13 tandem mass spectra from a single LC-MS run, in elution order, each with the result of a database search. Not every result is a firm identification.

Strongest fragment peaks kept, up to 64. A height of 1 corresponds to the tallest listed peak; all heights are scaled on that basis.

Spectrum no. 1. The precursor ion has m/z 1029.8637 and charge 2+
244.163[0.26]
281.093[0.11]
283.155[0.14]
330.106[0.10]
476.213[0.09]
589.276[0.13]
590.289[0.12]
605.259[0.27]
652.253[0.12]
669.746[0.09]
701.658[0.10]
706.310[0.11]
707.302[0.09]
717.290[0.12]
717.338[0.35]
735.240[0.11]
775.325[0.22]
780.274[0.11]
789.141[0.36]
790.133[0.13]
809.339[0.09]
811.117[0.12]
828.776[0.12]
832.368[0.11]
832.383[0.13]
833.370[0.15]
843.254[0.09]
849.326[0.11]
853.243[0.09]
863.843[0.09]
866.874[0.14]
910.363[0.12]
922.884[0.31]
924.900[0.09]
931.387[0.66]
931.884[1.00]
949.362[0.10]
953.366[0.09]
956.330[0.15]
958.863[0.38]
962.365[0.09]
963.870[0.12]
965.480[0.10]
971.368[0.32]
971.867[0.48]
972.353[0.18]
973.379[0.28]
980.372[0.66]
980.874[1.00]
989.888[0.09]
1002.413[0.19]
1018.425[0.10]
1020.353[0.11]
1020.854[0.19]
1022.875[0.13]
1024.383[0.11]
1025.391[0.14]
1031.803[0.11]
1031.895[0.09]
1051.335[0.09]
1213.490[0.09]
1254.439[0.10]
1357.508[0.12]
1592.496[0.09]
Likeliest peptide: MSEKETS(ph)S(ph)GEDQESEPK isolated at M+1
How sure: highly likely
Not ruled out: none
Bonds covered: 10 of 16
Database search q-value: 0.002
Order not shown by the fragments: M1-K4, G9-E10, E13-S14
Fragment annotation:
244.163: y2
330.106: b3-18
476.213: b4
589.276: y5
605.259: b5
706.310: b6
717.338: y6
735.240: b12^2+
775.325: b7-98
832.368: y7
833.370: y7 13C
843.254: b14^2+
956.330: b16^2+
980.372: prec-98^2+
980.874: prec-98^2+ 13C
1018.425: y9
1020.353: prec-18^2+
1020.854: prec-17^2+
1254.439: y11-98

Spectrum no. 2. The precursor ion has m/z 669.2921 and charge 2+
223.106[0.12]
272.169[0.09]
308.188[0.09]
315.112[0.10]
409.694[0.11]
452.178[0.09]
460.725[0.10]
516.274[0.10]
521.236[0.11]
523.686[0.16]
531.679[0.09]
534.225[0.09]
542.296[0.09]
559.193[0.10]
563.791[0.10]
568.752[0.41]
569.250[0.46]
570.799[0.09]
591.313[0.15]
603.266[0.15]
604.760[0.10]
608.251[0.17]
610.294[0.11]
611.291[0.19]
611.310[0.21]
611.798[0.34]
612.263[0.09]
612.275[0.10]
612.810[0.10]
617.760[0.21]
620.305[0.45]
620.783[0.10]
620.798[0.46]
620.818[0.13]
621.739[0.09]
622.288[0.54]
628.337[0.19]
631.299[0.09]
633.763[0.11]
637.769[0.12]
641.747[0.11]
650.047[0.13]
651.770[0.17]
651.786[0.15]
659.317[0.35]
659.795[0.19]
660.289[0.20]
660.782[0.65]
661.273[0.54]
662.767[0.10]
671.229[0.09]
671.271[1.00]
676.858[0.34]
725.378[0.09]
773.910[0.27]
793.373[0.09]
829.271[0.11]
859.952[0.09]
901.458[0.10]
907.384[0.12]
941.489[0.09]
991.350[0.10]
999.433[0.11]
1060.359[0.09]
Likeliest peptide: NSHS(ph)LENESIK
How sure: about even
Not ruled out: none
Fragment annotation:
568.752: y9^2+
569.250: y9^2+ 13C
603.266: y10-18^2+
612.263: y10^2+
620.305: prec-98^2+
660.289: prec-18^2+
660.782: prec-17^2+
901.458: y8-98
991.350: b8
999.433: y8
1060.359: b9-18

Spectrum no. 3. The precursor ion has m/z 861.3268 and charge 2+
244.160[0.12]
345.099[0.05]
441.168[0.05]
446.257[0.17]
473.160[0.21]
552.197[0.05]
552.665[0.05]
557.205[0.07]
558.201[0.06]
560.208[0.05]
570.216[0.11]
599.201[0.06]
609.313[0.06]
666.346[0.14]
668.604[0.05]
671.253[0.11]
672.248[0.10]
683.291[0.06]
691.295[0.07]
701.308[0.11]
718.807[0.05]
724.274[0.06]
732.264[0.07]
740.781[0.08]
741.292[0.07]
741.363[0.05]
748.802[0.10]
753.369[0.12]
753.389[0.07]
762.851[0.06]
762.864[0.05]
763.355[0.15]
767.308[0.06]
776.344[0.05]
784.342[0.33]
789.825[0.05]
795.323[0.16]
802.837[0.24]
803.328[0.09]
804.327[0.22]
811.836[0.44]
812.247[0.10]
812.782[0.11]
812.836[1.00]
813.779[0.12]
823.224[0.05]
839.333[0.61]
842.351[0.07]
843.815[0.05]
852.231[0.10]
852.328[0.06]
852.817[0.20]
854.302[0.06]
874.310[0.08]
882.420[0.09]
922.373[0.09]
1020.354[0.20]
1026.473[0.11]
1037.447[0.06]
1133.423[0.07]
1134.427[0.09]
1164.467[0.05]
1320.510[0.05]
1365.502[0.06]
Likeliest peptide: EGSQGELT(ph)PANSQS(ph)R isolated at M+1
How sure: about even
Not ruled out: EGSQGELT(ph)PANS(ph)QSR isolated at M+1 [less likely]
Fragment annotation, assuming the first:
441.168: b5-18
557.205: y4
570.216: b6-18
671.253: y5
683.291: b7-18
701.308: b7
718.807: y13-98^2+
724.274: y12^2+
741.363: y7-98
784.342: b8-98
811.836: prec-98^2+
839.333: y7
852.328: prec-17^2+
922.373: y8-98
1020.354: y8
1133.423: y9
1134.427: y9 13C
1164.467: b11

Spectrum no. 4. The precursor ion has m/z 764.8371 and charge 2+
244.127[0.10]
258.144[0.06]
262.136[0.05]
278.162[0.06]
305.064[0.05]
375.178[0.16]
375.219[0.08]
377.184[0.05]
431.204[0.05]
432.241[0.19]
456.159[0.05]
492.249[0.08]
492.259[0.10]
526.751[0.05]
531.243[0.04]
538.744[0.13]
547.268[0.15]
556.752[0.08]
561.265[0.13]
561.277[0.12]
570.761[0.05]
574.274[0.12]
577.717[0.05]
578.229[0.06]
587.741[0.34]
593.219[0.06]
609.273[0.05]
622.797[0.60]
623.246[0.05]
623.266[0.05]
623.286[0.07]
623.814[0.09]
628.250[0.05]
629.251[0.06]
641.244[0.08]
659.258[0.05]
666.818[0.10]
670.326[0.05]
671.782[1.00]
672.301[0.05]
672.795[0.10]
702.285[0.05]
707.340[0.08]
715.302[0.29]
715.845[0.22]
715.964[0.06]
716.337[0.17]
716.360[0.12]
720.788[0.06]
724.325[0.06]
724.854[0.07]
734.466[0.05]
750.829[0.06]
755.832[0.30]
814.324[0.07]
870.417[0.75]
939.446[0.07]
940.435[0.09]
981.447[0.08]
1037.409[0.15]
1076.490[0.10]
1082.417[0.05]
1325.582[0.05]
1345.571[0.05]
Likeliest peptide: VSPAHS(ph)PPEN(deam)GLDK
How sure: more likely than not
Not ruled out: none
Fragment annotation:
244.127: y2-18
262.136: y2
305.064: HS(ph) internal
375.219: y3
432.241: y4
492.259: b5
538.744: y10-98^2+
547.268: y5
561.277: b6-98
574.274: y11-98^2+
577.717: b11^2+
587.741: y10^2+
622.797: y12-98^2+
623.266: y11^2+
641.244: b6-18
659.258: b6
671.782: y12^2+
715.302: y13^2+
715.845: prec-98^2+
755.832: prec-18^2+
870.417: y8
939.446: y9-98
1037.409: y9
1076.490: y10-98

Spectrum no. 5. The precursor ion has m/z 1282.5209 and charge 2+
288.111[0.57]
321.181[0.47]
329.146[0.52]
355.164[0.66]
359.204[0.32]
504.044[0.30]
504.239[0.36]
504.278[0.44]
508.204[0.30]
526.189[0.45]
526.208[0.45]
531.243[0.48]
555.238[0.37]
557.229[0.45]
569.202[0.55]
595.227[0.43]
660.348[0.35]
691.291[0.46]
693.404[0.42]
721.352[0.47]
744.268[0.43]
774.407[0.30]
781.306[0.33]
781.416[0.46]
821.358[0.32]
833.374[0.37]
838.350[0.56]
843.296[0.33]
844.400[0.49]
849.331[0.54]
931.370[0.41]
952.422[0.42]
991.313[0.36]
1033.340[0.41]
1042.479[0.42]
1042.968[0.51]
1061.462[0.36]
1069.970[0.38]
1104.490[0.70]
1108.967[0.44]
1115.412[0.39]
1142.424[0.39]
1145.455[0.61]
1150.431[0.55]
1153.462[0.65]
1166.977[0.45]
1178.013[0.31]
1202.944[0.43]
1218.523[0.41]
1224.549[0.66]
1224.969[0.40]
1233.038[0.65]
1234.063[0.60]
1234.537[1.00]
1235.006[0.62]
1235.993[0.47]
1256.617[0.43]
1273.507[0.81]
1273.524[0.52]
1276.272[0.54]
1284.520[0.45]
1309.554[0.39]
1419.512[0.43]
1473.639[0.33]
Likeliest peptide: GAEAPEQEAPEEALGHSSC(cam)SS(ph)PSR isolated at M+1
How sure: less likely
Not ruled out: GAEAPEQEAPEEALGHS(ph)SC(cam)SSPSR isolated at M+1 [less likely]; GAEAPEQEAPEEALGHSS(ph)C(cam)SSPSR isolated at M+1 [less likely]; GAEAPEQEAPEEALGHSSC(cam)S(ph)SPSR isolated at M+1 [less likely]
Fragment annotation, assuming the first:
329.146: b4
355.164: PEQ internal
359.204: y3
526.208: y4
555.238: b6
595.227: y5-18
1104.490: y21-98^2+
1108.967: y20-18^2+
1153.462: y21^2+
1233.038: prec-98^2+
1273.507: prec-17^2+
1309.554: b13

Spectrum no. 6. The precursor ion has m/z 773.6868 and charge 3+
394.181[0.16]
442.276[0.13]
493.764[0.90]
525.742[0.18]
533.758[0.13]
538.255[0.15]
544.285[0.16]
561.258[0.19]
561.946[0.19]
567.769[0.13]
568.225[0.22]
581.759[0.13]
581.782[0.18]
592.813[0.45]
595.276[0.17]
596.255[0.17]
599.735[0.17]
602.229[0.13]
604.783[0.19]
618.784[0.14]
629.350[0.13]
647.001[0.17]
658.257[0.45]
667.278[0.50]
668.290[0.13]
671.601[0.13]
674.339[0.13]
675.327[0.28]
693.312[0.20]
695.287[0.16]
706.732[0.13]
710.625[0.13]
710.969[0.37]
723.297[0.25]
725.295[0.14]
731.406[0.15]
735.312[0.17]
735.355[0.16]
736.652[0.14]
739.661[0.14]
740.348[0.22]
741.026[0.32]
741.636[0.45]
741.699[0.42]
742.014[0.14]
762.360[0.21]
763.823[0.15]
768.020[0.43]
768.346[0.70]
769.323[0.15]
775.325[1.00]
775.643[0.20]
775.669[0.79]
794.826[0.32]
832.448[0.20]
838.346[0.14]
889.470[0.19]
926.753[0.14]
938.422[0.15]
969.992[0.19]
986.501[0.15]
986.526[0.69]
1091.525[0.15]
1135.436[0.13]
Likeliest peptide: S(ph)N(deam)TPTPRNDAPTPGTSTTPGLR
How sure: about even
Not ruled out: S(ph)NTPTPRN(deam)DAPTPGTSTTPGLR [less likely]
Fragment annotation, assuming the first:
442.276: y4
493.764: y10^2+
544.285: y11^2+
567.769: b11-98^2+
568.225: b10^2+
592.813: y12^2+
658.257: b12-18^2+
667.278: b12^2+
731.406: y7
735.312: b14-18^2+
741.026: prec-98^3+
768.020: prec-17^3+
794.826: b15^2+
832.448: y8
838.346: b16^2+
889.470: y9
986.526: y10
1135.436: b10

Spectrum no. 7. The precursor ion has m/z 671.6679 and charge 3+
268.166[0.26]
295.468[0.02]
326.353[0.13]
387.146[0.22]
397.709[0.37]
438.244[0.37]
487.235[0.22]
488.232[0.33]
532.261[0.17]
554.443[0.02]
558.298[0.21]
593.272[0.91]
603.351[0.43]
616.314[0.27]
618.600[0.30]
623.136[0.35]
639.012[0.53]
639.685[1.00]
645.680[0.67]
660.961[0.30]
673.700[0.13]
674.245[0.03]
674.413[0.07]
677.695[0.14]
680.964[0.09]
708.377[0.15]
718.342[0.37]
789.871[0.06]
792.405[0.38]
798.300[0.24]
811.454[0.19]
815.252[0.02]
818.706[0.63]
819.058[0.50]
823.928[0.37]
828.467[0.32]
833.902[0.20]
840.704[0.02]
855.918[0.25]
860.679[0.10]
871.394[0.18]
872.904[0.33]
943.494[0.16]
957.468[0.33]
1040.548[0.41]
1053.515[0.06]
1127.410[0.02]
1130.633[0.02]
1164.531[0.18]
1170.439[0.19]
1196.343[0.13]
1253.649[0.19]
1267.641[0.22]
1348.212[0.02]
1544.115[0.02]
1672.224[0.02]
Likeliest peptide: LRPGRS(ph)PEPDGPAPAFLR
How sure: highly likely
Not ruled out: none
Bonds covered: 4 of 17
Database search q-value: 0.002
Order not shown by the fragments: L1-E8, G11-A15, F16-R18
Fragment annotation:
438.244: b8-98^2+
487.235: b8^2+
593.272: b10^2+
639.012: prec-98^3+
789.871: b15^2+
828.467: y8
943.494: y9
1040.548: y10

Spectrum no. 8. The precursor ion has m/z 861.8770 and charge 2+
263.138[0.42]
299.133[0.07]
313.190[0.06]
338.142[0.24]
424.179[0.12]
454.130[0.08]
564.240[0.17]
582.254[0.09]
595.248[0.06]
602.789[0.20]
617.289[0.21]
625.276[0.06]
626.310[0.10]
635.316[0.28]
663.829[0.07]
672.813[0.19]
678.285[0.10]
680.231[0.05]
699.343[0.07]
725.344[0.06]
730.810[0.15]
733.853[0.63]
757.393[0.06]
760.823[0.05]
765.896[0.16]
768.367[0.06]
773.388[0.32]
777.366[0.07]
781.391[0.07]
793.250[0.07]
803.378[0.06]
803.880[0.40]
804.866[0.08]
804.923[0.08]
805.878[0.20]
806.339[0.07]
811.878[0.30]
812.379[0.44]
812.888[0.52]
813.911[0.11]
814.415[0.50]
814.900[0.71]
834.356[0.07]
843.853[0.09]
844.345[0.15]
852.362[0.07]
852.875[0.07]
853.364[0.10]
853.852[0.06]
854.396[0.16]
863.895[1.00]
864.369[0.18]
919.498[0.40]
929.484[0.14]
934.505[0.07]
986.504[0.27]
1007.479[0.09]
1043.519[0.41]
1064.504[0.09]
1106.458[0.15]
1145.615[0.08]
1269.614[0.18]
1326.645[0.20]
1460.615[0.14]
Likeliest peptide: ASS(ph)AGPEGGGVRPEQPF
How sure: more likely than not
Not ruled out: AS(ph)SAGPEGGGVRPEQPF [less likely]
Fragment annotation, assuming the first:
263.138: y2
299.133: b4-98
454.130: b5
582.254: b7-98
617.289: y5
626.310: y12-18^2+
635.316: y12^2+
663.829: y13^2+
680.231: b7
699.343: y14^2+
730.810: b15^2+
733.853: y15-98^2+
773.388: y6
777.366: y16-98^2+
812.888: prec-98^2+
852.875: prec-18^2+
853.364: prec-17^2+
929.484: y8
986.504: y9
1043.519: y10
1106.458: b12
1269.614: y12
1326.645: y13
1460.615: b15

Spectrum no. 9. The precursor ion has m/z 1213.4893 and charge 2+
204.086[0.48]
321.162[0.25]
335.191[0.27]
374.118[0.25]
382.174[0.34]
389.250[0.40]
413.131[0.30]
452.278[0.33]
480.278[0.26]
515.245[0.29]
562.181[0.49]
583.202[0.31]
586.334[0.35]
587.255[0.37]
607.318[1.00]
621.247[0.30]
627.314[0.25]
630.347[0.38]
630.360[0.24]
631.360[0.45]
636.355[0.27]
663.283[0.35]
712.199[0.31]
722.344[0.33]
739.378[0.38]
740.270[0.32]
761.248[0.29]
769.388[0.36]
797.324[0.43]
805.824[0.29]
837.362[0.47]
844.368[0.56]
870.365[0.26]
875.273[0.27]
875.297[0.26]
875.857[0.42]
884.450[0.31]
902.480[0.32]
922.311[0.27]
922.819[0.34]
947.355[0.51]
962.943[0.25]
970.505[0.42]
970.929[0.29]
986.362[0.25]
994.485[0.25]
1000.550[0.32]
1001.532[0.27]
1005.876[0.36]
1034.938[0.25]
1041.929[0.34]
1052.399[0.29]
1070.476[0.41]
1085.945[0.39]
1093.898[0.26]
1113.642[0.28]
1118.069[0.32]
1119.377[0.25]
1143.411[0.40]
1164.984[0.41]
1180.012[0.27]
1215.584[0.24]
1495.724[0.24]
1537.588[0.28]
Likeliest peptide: ELDDSSSES(ph)S(ph)DLQLEGPSTLR isolated at M+1
How sure: less likely
Not ruled out: ELDDSSS(ph)ESS(ph)DLQLEGPSTLR isolated at M+1 [less likely]; ELDDS(ph)SSES(ph)SDLQLEGPSTLR isolated at M+1 [less likely]; ELDDSSS(ph)ES(ph)SDLQLEGPSTLR isolated at M+1 [less likely]
Fragment annotation, assuming the first:
389.250: y3
630.360: y6
631.360: y6 13C
1000.550: y9
1113.642: y10

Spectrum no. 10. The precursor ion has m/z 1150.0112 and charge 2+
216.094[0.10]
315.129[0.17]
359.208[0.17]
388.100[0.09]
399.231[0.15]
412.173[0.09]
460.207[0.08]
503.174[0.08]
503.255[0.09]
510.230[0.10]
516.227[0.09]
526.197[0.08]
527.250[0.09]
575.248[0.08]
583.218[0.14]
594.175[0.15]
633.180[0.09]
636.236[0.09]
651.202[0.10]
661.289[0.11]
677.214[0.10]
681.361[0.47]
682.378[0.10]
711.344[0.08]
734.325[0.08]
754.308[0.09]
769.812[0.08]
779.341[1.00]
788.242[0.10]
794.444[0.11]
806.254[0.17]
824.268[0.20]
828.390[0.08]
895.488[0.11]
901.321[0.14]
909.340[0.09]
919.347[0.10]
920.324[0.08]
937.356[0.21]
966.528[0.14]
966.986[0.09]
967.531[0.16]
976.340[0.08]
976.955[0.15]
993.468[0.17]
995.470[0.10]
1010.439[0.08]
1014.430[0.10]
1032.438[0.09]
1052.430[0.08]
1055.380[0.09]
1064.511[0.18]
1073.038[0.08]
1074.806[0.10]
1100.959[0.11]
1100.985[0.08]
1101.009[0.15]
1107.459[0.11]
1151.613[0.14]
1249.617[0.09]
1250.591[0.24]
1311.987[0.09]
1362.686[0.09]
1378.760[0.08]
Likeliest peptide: SSSC(cam)GDTELLGQATLPVGS(ph)PSR
How sure: highly likely
Not ruled out: SSSC(cam)GDTELLGQATLPVGSPS(ph)R [less likely]
Bonds covered: 11 of 21
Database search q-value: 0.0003
Order not shown by the fragments: S1-D6, T7-E8, T14-L15, P16-V17, P20-R22
Fragment annotation, assuming the first:
359.208: y3
526.197: y4
583.218: y5
594.175: b6
677.214: b7-18
681.361: y7-98
779.341: y7
794.444: y8-98
806.254: b8-18
824.268: b8
895.488: y9-98
919.347: b9-18
937.356: b9
966.528: y10-98
967.531: y10-98 13C
993.468: y9
1032.438: b10-18
1064.511: y10
1101.009: prec-98^2+
1107.459: b11
1151.613: y12-98
1249.617: y12
1362.686: y13

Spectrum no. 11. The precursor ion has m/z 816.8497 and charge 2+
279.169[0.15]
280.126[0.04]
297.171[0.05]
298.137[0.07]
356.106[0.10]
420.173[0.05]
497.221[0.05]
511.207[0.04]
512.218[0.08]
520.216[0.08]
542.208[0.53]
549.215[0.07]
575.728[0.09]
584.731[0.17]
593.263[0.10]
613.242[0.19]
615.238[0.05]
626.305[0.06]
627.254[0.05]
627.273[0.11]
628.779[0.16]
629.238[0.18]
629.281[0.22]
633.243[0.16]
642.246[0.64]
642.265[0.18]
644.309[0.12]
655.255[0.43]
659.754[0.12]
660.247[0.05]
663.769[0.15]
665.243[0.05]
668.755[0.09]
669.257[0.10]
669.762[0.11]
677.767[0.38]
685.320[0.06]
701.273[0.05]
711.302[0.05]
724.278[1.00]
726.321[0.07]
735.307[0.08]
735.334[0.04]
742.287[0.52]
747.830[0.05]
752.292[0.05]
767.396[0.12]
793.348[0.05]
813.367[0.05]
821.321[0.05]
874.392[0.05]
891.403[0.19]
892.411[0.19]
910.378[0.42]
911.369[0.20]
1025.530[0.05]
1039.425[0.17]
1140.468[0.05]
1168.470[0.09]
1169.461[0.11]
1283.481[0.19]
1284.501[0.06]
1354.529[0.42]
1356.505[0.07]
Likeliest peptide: ARS(ph)PYSPAEEDALF
How sure: almost certain
Not ruled out: none
Bonds covered: 8 of 13
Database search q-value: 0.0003
Order not shown by the fragments: A1-Y5, L13-F14
Fragment annotation:
279.169: y2
280.126: PAE-18 internal
298.137: PAE internal
420.173: b7^2+
511.207: b9-18^2+
520.216: b9^2+
542.208: PAEED internal
575.728: b10-18^2+
584.731: b10^2+
593.263: b11-98^2+
613.242: PAEEDA internal
628.779: b12-98^2+
629.281: b12-98^2+ 13C
633.243: b11-18^2+
642.246: b11^2+
644.309: b6-98
655.255: b5
668.755: b12-18^2+
669.257: b12-17^2+
669.762: b12-17^2+ 13C
677.767: b12^2+
685.320: b13-98^2+
724.278: b6-18
742.287: b6
821.321: b7-18
891.403: y8
892.411: y8 13C
910.378: b8
1039.425: b9
1140.468: a10
1168.470: b10
1283.481: b11
1354.529: b12

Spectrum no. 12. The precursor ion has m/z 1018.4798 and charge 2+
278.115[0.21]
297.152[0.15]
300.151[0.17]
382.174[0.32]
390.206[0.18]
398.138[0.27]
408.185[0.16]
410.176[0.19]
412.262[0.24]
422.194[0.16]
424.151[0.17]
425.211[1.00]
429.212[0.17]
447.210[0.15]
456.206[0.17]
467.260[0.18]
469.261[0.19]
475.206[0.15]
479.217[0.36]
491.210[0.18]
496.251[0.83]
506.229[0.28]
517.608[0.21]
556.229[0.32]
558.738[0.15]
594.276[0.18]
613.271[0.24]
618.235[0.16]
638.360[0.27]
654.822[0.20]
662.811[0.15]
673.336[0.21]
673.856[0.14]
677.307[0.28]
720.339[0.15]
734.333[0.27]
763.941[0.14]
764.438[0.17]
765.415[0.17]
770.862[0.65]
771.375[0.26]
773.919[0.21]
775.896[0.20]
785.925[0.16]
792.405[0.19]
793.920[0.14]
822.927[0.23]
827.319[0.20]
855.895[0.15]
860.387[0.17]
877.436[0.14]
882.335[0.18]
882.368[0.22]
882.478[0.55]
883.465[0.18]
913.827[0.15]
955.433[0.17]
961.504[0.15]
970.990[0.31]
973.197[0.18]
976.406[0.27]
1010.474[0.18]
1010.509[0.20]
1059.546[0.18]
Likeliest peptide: GPQAAAPPAS(ph)PEPFAHIQAV
How sure: more likely than not
Not ruled out: none
Fragment annotation:
300.151: y3-17
408.185: b5-17
425.211: b5
479.217: b6-17
496.251: b6
638.360: y6
673.336: b8-17
770.862: y14^2+
860.387: b17^2+
882.478: y8

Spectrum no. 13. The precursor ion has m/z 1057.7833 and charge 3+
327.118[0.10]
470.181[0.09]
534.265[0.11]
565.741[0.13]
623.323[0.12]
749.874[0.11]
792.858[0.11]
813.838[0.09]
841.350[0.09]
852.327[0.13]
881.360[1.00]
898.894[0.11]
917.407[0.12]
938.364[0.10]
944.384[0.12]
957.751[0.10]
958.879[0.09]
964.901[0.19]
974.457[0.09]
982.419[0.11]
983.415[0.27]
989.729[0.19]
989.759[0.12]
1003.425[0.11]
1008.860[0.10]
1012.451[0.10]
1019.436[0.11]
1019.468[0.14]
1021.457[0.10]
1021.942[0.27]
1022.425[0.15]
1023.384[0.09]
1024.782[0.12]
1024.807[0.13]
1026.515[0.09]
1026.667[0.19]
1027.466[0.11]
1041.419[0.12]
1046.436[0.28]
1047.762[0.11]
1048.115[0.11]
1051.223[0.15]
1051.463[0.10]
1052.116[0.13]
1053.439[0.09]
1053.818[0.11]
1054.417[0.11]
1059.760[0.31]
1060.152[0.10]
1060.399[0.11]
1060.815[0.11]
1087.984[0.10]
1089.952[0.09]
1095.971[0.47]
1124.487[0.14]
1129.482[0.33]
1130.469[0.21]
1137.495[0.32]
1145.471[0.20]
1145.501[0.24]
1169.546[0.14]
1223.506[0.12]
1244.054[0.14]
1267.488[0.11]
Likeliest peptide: S(ph)PVSFSPTDHSLSTSSGSSIFTPEYDDSR isolated at M+1
How sure: less likely
Not ruled out: SPVSFS(ph)PTDHSLSTSSGSSIFTPEYDDSR isolated at M+1 [less likely]
Fragment annotation, assuming the first:
881.360: y7
964.901: b19^2+
982.419: y8
983.415: y8 13C
1012.451: b20-18^2+
1021.457: b20^2+
1024.807: prec-98^3+
1051.463: prec-18^3+
1124.487: b11-98
1129.482: y9
1145.501: b22^2+

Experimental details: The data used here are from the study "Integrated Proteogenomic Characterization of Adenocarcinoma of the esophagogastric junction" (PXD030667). Organism of origin: Homo sapiens. The peptides come from proteins digested with trypsin. The peptides were measured on autoflex.